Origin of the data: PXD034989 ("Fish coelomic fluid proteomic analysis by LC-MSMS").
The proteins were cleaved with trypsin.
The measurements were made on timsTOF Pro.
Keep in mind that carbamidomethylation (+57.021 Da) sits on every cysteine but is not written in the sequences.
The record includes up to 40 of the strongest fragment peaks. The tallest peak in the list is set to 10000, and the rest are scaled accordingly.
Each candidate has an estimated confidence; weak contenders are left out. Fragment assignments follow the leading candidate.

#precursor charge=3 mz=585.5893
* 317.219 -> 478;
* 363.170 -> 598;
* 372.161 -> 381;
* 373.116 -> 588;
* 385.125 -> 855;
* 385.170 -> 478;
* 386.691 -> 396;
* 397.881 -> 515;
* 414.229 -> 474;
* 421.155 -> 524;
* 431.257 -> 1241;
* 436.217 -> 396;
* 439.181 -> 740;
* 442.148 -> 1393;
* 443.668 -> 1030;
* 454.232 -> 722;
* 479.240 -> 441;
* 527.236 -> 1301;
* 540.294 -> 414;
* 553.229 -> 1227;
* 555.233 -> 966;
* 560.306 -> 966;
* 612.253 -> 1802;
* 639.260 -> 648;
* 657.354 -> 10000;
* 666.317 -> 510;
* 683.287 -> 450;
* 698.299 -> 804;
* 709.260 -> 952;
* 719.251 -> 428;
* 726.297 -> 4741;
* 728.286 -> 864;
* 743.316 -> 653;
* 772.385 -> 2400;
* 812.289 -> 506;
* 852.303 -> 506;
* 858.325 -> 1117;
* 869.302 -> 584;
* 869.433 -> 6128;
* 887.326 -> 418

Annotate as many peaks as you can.
y3 +LGK at 317.219; y4 +N at 431.257; y5 +E at 560.306; y6 +P at 657.354; y7 +D at 772.385; y7²⁺ at 386.691; y8 +P at 869.433; b3 +SCH at 385.125; b4 +G at 442.148; b5 +I at 555.233; b6 +G at 612.253; b7 +N at 726.297; b8²⁺ +C at 443.668; y4-NH3 at 414.229; b7-NH3 at 709.260; b8-NH3 at 869.302; a5 at 527.236; a7 at 698.299; int CPD at 373.116; int PDPE at 439.181

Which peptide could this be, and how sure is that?
SCHGIGNCPDPENLGK, very strong, 99%

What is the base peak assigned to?
The ion y6 accounts for m/z 657.354: the last 6 residues (PENLGK), charge 1+.

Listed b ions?
b3, b4, b5, b6, b7 and b8.

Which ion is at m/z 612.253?
m/z 612.253 is b6: the first 6 residues (SCHGIG), charge 1+.

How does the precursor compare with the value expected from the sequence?
theoretical_mz=585.5910; error=-2.9 ppm.